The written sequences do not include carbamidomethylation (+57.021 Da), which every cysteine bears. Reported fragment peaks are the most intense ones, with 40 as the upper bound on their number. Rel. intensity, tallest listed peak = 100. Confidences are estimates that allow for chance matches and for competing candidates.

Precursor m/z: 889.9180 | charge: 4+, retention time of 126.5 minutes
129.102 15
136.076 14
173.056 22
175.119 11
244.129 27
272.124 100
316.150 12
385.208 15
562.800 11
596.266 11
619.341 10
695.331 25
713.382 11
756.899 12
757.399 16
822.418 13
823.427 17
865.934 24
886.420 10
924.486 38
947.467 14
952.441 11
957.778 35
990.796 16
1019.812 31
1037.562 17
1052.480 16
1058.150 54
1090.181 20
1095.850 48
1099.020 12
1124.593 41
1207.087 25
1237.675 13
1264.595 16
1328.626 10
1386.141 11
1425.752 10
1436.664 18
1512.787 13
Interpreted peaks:
- y1 +R, 175.12
- y4 +EYE, 596.27
- y5 +V, 695.33
- y6 +K, 823.43
- y7 +T, 924.49
- y8 +L, 1037.56
- y9 +S, 1124.59
- y9(2+), 562.80
- y10 +L, 1237.68
- y10(2+), 619.34
- y12 +ST, 1425.75
- y12(2+), 713.38
- y13 +S, 1512.79
- y13(2+), 756.90
- y14(2+) +M, 822.42
- y15(2+) +S, 865.93
- y16(2+) +Y, 947.47
- y19(2+) +DST, 1099.02
- y25(3+), 957.78
- y26(3+) +V, 990.80
- y27(3+) +S, 1019.81
- y28(3+) +D, 1058.15
- y29(3+) +L, 1095.85
- b2 +DG, 173.06
- b3 +V, 272.12
- b4 +L, 385.21
- a3, 244.13
- internal LDS, 316.15
- imm(Y), 136.08
- y13(2+) 13C, 757.40
Possible sequences:
  DGVLDSVTDQDSKDSTYSMSSTLSLTKVEYER - 99%
Chemical formula: C148H238N38O61S
Theoretical neutral mass: 3555.6410 Da
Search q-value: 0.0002
Precursor neutral mass: 3555.643 Da
Order not fixed by the main ion series: D1-G2, T8-K13, D14-T16, S21-T22, E29-E31

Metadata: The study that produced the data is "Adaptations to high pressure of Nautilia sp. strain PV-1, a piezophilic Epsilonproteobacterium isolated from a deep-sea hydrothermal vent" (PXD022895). Organism(s): Nautilia sp. PV-1. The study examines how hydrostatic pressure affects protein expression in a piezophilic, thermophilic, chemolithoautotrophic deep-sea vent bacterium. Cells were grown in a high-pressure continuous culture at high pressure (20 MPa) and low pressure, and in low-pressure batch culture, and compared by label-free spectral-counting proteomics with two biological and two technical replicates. Recorded for this sample: strain: PV-1; material: cells; genome: NZ_CP026530. Protease used: trypsin. The mass spectrometer used for acquisition was Q Exactive HF.